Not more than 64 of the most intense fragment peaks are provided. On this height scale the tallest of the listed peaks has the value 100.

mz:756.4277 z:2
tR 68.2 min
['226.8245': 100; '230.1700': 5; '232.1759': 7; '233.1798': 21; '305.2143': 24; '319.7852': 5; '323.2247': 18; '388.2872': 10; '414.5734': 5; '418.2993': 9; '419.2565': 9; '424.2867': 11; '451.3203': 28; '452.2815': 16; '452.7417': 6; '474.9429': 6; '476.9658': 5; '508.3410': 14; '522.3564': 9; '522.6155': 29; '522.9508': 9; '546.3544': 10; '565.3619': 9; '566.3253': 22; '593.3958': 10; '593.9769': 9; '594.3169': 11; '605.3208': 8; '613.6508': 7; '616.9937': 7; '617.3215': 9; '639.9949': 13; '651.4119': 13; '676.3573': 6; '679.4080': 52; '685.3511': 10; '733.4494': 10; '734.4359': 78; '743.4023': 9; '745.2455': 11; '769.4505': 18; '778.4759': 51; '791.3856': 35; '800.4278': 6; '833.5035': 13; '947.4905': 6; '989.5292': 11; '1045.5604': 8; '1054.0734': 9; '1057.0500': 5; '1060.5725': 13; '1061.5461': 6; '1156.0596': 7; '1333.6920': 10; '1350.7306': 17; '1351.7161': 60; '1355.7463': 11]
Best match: (tmtpro)-FAGYGFNK(tmtpro) [probable]
Modifications: a TMTpro tag on the N-terminus and a TMTpro tag on K8 | Formula: C60[13C]14H108N12[15N]4O17 | Precursor mass error: -1.4 ppm | Intensity explained: 16% | Precursor neutral mass: 1510.841 Da | Order not fixed by the main ion series: G3-Y4
Labelled peaks: [(451.3203, "y1"), (305.2143, "whole tag"), (769.4505, "y4"), (452.2815, "b1"), (1060.5725, "y7"), (424.2867, "a1"), (989.5292, "y6"), (565.3619, "y2"), (743.4023, "b4"), (800.4278, "b5"), (947.4905, "b6")]

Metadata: Proteins were digested with trypsin. MS/MS acquired on Orbitrap Fusion Lumos.